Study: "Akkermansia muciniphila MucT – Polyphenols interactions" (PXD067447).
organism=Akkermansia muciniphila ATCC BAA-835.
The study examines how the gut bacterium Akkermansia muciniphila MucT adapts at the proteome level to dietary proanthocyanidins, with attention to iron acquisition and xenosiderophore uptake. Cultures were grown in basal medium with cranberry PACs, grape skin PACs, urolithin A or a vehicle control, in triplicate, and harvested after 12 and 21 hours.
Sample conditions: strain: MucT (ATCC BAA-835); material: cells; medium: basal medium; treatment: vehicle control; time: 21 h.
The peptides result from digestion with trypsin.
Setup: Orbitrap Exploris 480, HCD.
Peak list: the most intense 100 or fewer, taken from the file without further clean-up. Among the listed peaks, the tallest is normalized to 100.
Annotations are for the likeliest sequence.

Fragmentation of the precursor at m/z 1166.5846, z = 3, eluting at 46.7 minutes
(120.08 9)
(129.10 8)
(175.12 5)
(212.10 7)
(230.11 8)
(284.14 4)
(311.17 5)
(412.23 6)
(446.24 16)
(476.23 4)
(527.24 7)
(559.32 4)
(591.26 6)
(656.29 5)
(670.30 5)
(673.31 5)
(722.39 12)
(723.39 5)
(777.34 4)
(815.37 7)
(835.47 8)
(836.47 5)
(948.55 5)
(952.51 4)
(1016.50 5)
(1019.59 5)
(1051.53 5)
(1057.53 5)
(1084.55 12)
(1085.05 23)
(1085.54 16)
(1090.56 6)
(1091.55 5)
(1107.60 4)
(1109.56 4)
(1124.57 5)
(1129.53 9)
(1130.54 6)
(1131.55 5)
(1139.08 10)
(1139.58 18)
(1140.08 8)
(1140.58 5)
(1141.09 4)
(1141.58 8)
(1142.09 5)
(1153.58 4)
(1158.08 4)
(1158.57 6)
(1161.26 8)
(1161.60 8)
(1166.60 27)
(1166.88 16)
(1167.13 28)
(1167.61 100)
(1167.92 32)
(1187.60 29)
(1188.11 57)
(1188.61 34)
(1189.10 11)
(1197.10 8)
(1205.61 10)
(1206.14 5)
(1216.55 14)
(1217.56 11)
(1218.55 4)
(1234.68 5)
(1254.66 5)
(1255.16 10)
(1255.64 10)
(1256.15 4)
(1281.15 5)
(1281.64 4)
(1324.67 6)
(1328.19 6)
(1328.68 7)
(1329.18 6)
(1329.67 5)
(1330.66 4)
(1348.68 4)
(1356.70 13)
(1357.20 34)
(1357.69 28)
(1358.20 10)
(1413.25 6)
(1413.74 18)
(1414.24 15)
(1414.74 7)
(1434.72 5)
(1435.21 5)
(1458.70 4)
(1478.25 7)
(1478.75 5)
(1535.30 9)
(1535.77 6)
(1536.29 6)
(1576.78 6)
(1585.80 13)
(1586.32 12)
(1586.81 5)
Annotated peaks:
- 1357.20: y25++ isotope
- 1357.69: y25++ 2nd isotope
- 1166.60: precursor+++
- 1085.05: y20++ isotope
- 1216.55: y12+
- 1356.70: y25++
- 1084.55: y20++
- 1217.56: y12+ isotope
- 1358.20: y25++ 3rd isotope
- 1255.16: y23++ isotope
- 1129.53: y11+
- 120.08: immonium F
- 230.11: b3+
- 1328.68: y24++ isotope
- 212.10: b3-H2O+
- 815.37: y7+
- 527.24: b6-NH3+
- 1576.78: y29-NH3++
- 591.26: y5+
- 412.23: b5-H2O+
- 1328.19: y24++
- 1130.54: y11+ isotope
- 1329.18: y24++ 2nd isotope
- 1413.25: y26++
- 673.31: b7+
- 1254.66: y23++
- 1329.67: y13+
- 1131.55: y11+ 2nd isotope
- 311.17: b4-H2O+
- 656.29: b7-NH3+
- 175.12: y1+
- 1330.66: y13+ isotope
Best candidate: GATVTNELGFVQLPWKALDQISGGSISHEEGTR
ID confidence: 0.90
Competing matches: -
Modified residues: none | Elemental formula: C153H241N43O51 | Error: -7.6 ppm | Explained intensity: 30% | From protein: Phenylalanine--tRNA ligase beta subunit (pheT, B2UP38) | Location: 428-460 | Organism: Akkermansia muciniphila